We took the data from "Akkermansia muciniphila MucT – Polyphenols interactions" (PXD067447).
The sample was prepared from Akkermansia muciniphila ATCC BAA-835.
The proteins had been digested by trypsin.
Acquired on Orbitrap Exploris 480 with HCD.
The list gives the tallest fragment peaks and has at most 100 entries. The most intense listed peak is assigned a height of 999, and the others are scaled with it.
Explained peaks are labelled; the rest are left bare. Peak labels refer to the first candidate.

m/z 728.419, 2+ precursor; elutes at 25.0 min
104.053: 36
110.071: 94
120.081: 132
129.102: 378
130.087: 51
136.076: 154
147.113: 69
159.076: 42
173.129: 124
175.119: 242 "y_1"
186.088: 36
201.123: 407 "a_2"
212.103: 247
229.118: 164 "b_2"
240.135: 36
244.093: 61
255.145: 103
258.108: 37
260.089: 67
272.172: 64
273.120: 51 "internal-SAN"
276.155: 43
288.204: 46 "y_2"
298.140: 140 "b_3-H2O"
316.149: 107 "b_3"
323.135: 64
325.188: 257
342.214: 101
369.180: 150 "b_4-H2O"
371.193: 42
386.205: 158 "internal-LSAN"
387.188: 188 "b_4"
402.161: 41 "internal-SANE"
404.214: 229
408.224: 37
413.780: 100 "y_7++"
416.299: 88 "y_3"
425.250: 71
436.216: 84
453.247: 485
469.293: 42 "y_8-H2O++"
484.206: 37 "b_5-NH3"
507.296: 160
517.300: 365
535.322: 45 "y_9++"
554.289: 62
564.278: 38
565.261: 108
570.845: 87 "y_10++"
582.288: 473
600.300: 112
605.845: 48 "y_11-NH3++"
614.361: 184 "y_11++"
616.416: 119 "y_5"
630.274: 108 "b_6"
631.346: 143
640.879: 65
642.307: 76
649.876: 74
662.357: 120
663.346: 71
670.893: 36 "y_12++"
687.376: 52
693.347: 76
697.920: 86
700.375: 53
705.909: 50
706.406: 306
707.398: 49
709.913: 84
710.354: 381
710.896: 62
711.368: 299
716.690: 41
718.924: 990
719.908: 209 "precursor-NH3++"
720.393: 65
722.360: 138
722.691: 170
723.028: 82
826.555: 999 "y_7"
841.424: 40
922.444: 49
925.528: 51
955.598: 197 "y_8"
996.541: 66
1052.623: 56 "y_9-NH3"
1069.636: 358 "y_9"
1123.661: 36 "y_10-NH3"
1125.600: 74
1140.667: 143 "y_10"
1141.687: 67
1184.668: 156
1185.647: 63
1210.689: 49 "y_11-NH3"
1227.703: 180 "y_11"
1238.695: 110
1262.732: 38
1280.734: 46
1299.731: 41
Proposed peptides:
1. DLSANEPITVKIR (prob. 90%)
Theoretical neutral mass: 1454.8093 Da | Explained intensity: 35% | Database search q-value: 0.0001 | Protein's organism: Akkermansia muciniphila | Order not shown by the fragments: P7-I8, T9-V10